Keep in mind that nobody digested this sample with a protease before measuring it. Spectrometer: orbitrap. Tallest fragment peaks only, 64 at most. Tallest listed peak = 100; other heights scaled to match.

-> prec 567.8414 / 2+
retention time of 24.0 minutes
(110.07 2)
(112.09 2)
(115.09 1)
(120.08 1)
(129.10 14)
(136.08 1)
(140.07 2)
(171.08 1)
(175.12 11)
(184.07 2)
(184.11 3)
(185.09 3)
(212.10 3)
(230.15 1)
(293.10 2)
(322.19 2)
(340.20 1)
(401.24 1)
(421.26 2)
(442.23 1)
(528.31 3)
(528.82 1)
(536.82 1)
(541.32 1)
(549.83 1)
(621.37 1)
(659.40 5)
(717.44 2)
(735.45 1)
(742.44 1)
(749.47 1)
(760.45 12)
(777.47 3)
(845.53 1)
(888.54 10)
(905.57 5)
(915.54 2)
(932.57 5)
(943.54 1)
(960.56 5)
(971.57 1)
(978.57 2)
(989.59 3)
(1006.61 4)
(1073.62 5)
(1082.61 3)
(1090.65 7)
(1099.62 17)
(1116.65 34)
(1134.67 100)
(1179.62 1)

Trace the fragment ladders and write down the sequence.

The precursor appears at m/z 567.8414 with charge 2+; its neutral mass is 1133.668 Da.

y series (read from the C-terminus; start 19.018, water plus a proton):
y1 175.12: +156.10 = R
y2 322.19: +147.07 = F
y3 421.26: +99.07 = V
y 777.47: +356.21 = a gap (residues unknown)
y 905.57: +128.10 = K
y 1006.61: +101.04 = T
End of the y ladder to MH+: 128.07 = Q

So far the sequence reads QTK[gap 356.21]VFR, with masses in place of the unread parts.

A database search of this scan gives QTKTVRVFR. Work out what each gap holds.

TVR weighs 356.217, for the gap of 356.21.
Peptide mass: 1133.667 Da (calculated).

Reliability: 0.99
Peak identities:
175.12 → y_1
322.19 → y_2
421.26 → y_3
777.47 → y_6
905.57 → y_7
1006.61 → y_8
960.56 → b_8
659.40 → y_5-NH3
760.45 → y_6-NH3
888.54 → y_7-NH3
989.59 → y_8-NH3
212.10 → b_2-H2O
340.20 → b_3-H2O
442.23 → b_4-NH3
943.54 → b_8-NH3
932.57 → a_8
1134.67 → p
112.09 → imm R-NH3
120.08 → imm F